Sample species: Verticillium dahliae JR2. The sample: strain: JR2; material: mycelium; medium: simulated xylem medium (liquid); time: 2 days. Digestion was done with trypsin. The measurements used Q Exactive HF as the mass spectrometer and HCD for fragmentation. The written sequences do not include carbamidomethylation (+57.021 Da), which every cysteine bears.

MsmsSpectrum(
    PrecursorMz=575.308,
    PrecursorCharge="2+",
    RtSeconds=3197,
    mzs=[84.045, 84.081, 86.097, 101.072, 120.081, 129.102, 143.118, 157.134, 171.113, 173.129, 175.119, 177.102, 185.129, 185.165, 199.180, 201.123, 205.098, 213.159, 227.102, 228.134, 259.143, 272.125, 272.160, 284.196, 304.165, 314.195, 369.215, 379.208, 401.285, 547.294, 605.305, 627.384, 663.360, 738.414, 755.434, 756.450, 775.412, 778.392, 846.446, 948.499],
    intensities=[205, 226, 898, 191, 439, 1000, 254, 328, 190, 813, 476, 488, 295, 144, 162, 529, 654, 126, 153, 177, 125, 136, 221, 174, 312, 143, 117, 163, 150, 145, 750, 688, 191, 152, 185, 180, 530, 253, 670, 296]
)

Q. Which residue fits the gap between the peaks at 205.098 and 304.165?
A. A gap of 99.067 fits valine (V), residue mass 99.068.

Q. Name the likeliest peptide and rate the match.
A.
  GFVAGLPEGFR | near certain

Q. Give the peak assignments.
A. 84.045 is E-H2O immonium; 86.097 is L/I immonium; 120.081 is F immonium; 143.118 is VA-CO internal; 171.113 is VA internal; 175.119 is y(1); 177.102 is a(2); 205.098 is b(2); 227.102 is PE internal; 228.134 is VAG internal; 304.165 is b(3); 379.208 is y(3); 605.305 is y(5); 775.412 is y(7); 846.446 is y(8)

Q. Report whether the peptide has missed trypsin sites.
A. No missed cleavages.

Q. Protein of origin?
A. NADP-dependent L-serine/L-allo-threonine dehydrogenase ydfG (BJF96_g2466, A0A2J8F028), residues 84 to 94.

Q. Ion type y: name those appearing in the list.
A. y1, y3, y5, y7 and y8.

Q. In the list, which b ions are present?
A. b2 and b3.